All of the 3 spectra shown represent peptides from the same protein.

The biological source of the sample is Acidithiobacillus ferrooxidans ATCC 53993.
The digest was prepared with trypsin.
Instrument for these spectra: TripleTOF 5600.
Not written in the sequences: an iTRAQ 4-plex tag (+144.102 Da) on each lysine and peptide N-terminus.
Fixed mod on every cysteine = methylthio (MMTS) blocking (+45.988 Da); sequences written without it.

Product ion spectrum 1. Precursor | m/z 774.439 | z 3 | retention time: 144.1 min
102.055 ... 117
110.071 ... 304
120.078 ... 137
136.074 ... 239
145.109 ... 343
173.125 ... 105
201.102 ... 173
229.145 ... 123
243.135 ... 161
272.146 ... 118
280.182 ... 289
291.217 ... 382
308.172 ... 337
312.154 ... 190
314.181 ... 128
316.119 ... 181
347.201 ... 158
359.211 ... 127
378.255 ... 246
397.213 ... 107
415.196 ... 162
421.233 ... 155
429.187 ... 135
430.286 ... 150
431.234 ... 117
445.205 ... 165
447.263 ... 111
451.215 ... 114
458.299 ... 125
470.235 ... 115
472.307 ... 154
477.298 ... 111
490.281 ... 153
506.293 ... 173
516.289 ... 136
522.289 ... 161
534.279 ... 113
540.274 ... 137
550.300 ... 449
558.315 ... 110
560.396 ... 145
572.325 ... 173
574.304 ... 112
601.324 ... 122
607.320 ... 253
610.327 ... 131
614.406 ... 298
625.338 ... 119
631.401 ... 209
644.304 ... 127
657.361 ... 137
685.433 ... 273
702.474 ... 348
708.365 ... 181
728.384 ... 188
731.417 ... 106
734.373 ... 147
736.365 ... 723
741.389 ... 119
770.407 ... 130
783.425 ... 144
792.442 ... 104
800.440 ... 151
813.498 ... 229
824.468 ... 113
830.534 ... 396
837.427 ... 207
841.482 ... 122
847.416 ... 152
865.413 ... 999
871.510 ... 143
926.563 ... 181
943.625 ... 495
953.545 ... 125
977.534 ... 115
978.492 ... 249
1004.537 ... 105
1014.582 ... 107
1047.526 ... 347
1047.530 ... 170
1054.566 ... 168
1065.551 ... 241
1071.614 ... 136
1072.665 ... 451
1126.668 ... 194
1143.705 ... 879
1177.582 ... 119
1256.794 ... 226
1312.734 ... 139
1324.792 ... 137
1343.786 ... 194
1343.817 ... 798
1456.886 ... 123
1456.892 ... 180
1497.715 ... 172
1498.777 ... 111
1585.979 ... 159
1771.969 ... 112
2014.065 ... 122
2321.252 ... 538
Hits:
- YLEGEEISIAELQAALRK (prob. 99%)
Labelled peaks:
imm E	102.055
imm Y	136.074
cleaved tag	145.109
int. LE	243.135
a1	280.182
y1	291.217
b1	308.172
y2-NH3	430.286
y7^2	472.307
b3	550.300
y3	560.396
b4	607.320
y4-NH3	614.406
y5	702.474
b5	736.365
y6-NH3	813.498
y6	830.534
b6	865.413
y7	943.625
b7	978.492
b8-H2O	1047.526
y8	1072.665
y9-NH3	1126.668
y9	1143.705
y10	1256.794
y11	1343.817
y12	1456.892
y15	1771.969
b17-NH3	2014.065

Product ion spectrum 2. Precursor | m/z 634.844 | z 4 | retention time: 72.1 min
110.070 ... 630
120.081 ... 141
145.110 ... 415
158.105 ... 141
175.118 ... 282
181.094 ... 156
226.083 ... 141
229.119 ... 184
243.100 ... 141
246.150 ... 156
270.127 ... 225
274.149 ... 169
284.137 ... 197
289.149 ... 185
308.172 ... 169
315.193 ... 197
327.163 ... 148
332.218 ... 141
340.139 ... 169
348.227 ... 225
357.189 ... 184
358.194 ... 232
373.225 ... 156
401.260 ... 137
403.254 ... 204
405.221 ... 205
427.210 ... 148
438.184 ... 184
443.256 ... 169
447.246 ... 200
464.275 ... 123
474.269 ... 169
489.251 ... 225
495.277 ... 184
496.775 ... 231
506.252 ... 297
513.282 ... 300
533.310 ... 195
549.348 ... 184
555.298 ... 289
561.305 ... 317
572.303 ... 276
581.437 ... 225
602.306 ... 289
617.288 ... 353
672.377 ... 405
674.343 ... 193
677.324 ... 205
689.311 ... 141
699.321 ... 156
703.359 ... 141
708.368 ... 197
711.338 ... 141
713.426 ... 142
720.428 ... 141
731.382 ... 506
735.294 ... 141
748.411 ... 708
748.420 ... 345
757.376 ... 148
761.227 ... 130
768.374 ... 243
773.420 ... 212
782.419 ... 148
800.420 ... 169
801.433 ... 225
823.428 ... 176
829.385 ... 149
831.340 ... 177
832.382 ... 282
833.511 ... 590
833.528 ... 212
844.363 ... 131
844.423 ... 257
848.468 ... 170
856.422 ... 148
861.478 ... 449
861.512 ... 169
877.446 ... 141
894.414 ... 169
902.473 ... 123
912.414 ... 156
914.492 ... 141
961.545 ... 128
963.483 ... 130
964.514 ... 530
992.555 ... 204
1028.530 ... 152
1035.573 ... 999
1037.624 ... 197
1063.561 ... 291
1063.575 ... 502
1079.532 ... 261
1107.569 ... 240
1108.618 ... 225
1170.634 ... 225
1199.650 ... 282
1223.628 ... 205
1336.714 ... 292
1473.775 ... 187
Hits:
- YRNIGIMAHIDAGKTTTTER (prob. 99%)
Labelled peaks:
imm H	110.070
cleaved tag	145.110
y1	175.118
b1	308.172
int. AGK	401.260
b2-NH3	447.246
b2	464.275
b7^2	496.775
y4	506.252
a5	720.428
b5-NH3	731.382
b5	748.420
a6	833.511
b6	861.512
y16-H2O^2	914.492
b7	992.555
y18-NH3^2	1028.530
b8	1063.575
y9	1108.618
y10	1223.628
y11	1336.714
y12	1473.775

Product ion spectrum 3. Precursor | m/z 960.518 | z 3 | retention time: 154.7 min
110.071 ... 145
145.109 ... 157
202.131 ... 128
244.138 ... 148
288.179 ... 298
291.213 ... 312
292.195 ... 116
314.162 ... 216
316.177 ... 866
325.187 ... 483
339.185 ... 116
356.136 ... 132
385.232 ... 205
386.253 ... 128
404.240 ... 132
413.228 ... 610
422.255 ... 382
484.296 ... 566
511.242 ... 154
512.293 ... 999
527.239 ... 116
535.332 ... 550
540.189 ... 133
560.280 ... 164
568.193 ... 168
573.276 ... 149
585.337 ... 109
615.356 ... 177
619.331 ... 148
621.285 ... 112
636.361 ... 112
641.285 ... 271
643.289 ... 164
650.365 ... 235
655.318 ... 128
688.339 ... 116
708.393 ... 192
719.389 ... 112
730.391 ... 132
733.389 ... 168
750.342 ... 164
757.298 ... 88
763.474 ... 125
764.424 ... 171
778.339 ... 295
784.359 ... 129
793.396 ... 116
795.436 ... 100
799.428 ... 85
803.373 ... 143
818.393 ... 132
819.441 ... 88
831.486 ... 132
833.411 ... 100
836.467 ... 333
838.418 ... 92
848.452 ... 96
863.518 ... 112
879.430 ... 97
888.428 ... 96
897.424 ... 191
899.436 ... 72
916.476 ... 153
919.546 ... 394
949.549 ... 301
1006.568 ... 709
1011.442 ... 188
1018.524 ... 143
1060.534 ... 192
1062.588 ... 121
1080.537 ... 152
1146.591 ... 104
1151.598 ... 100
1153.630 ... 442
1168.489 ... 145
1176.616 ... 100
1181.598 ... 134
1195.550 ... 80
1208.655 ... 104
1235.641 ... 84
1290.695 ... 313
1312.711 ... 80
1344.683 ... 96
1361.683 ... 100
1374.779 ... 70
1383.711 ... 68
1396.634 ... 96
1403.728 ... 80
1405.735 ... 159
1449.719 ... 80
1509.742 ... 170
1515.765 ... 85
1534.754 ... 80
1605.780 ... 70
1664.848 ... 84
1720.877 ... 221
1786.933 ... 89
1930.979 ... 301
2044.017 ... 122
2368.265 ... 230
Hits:
- GNPVPVQLPIGEEDHFSGVIDLMK (prob. 99%)
Labelled peaks:
imm H	110.071
cleaved tag	145.109
b1	202.131
a2	288.179
y1	291.213
b2	316.177
int. PVQ	325.187
a3	385.232
y2-H2O	404.240
b3	413.228
y2	422.255
a4	484.296
b4	512.293
y3	535.332
y4	650.365
b7-NH3	819.441
b7	836.467
y7	919.546
b8	949.549
y8	1006.568
y9	1153.630
y10	1290.695
y11	1405.735
y12	1534.754
y16	1930.979
y17	2044.017
y20	2368.265

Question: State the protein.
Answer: Elongation factor G (fusA, B5ELX6).

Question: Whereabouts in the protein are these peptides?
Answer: YRNIGIMAHIDAGKTTTTER (10-29), GNPVPVQLPIGEEDHFSGVIDLMK (164-187), YLEGEEISIAELQAALRK (237-254).

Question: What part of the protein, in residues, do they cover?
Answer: Together they cover 62 out of 699 residues (9%).